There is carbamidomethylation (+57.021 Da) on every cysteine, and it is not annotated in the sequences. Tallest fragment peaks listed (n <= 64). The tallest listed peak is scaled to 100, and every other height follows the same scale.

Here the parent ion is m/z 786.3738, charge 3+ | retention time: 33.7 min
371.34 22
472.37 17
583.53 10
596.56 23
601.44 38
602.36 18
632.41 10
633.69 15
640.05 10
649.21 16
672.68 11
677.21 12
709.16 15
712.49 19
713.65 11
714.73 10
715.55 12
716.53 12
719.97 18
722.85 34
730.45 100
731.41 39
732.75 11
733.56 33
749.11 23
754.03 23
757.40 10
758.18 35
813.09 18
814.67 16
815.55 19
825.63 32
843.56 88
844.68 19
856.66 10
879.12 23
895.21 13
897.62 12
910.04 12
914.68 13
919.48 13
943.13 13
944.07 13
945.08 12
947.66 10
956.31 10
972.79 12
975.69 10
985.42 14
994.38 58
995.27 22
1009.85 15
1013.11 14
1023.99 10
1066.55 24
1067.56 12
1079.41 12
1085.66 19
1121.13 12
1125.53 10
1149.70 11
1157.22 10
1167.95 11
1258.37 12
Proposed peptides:
1. VASNPYTWFTM[+15.9949]EALEETWR[+10.0083], secure
PTMs: oxidation on M11 and a heavy SILAC label on R19 | Calculated mass: 2356.0710 Da | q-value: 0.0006 | Source protein: Spectrin alpha chain, non-erythrocytic 1 (Sptan1, P16546) | Position in protein: 2162-2180 | Organism: Mus musculus | Order not fixed by the main ion series: V1-Y6, T10-E12, W18-R19
Peaks accounted for:
371.34: y2
472.37: y3
601.44: y4
602.36: y4 13C
632.41: b6
719.97: y11++
730.45: y5
731.41: y5 13C
733.56: b7
749.11: b13-H2O++
758.18: b13++
813.09: y12++
814.67: b14++
843.56: y6
844.68: y6 13C
879.12: b15++
914.68: y7
919.48: b8
994.38: b17++
1066.55: b9
1067.56: b9 13C

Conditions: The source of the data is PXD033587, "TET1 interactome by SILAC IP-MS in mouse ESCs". Sample: Mus musculus. Conditions of this sample: material: embryonic stem cells; silac mix: empty vector IP (light) vs Tet1 FLAG IP (heavy). Digestion enzyme: trypsin. Fragmentation was carried out by CID, with LTQ Orbitrap Velos as the instrument. The fragment scans are low resolution (about ±0.5 m/z).